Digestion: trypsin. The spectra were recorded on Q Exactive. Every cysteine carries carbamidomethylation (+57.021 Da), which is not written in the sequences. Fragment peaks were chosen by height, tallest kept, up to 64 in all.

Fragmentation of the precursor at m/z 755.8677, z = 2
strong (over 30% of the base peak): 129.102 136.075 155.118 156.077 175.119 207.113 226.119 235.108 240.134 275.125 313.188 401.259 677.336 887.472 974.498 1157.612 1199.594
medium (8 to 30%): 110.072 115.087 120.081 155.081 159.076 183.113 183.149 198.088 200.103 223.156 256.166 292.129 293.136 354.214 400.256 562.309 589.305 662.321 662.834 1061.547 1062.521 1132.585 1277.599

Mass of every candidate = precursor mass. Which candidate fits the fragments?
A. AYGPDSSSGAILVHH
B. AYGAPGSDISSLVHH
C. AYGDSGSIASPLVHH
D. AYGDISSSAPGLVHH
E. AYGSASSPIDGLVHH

Answer: E

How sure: secure, 99%
Ion assignments: 156.08 [y1], 293.14 [y2], 562.31 [y5], 677.34 [y6], 887.47 [y8], 974.50 [y9], 1061.55 [y10], 1132.59 [y11], 235.11 [b2], 292.13 [b3], 275.13 [y2-H2O], 207.11 [a2], 159.08 [int SA], 110.07 [imm(H)], 136.08 [imm(Y)]